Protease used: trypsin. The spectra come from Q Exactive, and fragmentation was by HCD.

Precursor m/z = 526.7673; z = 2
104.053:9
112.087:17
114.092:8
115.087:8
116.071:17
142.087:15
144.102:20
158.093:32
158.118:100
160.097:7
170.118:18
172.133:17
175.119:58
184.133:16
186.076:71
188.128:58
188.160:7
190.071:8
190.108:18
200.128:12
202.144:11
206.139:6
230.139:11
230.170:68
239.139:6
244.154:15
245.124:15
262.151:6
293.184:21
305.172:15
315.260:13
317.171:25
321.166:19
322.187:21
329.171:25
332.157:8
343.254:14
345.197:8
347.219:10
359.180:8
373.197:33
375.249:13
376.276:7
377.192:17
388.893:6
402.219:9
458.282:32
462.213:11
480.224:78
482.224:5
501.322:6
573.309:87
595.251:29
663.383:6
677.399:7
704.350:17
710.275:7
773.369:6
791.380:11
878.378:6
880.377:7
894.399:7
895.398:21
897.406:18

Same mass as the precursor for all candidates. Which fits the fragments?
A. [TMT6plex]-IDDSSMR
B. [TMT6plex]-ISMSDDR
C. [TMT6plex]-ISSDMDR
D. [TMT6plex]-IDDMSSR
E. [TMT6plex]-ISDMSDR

Answer: D

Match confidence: 0.99
Annotated peaks: 175.12 is y1 +R | 262.15 is y2 +S | 480.22 is y4 +MS | 595.25 is y5 +D | 710.28 is y6 +D | 343.25 is b1 +[TMT6plex]-I | 458.28 is b2 +D | 573.31 is b3 +D | 704.35 is b4 +M | 791.38 is b5 +S | 158.09 is y1-NH3 | 245.12 is y2-NH3 | 332.16 is y3-NH3 | 462.21 is y4-H2O | 773.37 is b5-H2O | 315.26 is a1 | 104.05 is imm M | 112.09 is imm R-NH3 | 230.17 is cleaved tag